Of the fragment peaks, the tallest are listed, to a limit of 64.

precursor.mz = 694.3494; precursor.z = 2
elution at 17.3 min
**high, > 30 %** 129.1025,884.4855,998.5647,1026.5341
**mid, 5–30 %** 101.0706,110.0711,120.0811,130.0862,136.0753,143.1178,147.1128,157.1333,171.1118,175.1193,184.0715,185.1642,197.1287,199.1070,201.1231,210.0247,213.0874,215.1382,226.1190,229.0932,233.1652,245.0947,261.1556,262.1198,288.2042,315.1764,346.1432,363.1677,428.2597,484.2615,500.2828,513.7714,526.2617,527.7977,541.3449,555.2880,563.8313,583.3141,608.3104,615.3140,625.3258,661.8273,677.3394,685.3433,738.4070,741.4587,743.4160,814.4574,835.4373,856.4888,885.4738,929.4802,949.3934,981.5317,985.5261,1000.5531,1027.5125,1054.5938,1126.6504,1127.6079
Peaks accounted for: y1+ 175.1193, y2+ 288.2042, y7+ 884.4855, y8+ 985.5261, y10++ 615.3140, y8-H2O++ 484.2615, y10-CH4SO++ 583.3141, precursor-H2O++ 685.3433, imm Q 101.0706
Suggested sequence: ASPM[+15.9949]TPEQIEIR (90%)
Modified residues: oxidation on M4 | Formula: C58H98N16O21S | Theoretical neutral mass: 1386.6813 Da | Intensity explained: 16% | Bonds covered: 5 of 11 | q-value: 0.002 | Neutral mass: 1386.684 Da

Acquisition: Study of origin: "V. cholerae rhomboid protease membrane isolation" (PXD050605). Source organism: Vibrio cholerae O1 biovar El Tor str. N16961. The sample: strain: N16961; material: membrane fraction; fraction: gel band 10. The digesting enzyme was trypsin. MS used: Orbitrap Fusion Lumos.